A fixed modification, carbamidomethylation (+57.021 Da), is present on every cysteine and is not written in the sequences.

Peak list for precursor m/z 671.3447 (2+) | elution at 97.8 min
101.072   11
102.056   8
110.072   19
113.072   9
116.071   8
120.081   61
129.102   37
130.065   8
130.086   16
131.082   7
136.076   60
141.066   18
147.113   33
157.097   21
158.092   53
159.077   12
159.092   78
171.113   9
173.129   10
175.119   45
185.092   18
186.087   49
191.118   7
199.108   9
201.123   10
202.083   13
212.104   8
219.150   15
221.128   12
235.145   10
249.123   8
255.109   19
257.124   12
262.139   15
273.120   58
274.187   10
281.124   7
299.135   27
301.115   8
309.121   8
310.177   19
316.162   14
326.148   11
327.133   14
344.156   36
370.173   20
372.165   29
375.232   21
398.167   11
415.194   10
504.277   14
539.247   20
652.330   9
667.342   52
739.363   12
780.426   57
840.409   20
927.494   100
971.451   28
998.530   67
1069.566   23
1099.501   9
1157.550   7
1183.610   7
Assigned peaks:
175.119: y1
274.187: y2
375.232: y3
504.277: y4
667.342: y5
780.426: y6
927.494: y7
998.530: y8
1069.566: y9
1183.610: y10
159.077: b2
273.120: b3
344.156: b4
415.194: b5
158.092: y1-NH3
141.066: b2-H2O
255.109: b3-H2O
326.148: b4-H2O
327.133: b4-NH3
398.167: b5-NH3
131.082: a2
316.162: a4
173.129: internal-TV-CO
186.087: internal-NA
201.123: internal-TV
202.083: internal-SN
257.124: internal-NAA
102.056: imm(E)
120.081: imm(F)
136.076: imm(Y)
Rank 1: ASNAAFLYETVR
Conf.: 99%
Competing matches: none close
Modifications: none
Formula: C60H92N16O19
Monoisotopic mass: 1340.6725 Da
Bond coverage: 10 of 11
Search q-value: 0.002
From protein: Vitellogenin-6 (vit-6, P18948)
Position in protein: 850-861
Organism: Caenorhabditis elegans
Neutral mass: 1340.675 Da
Termini: one end was not made by the enzyme
Residues whose order the peaks leave open: A1-S2

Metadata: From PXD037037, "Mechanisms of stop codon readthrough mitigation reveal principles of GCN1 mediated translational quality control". The study's record names Caenorhabditis elegans and Homo sapiens. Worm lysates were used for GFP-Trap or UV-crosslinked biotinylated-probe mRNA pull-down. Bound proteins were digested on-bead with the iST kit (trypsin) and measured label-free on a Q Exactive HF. Proteins were subjected to digestion with trypsin. Instrument: Q Exactive HF; fragmentation: HCD.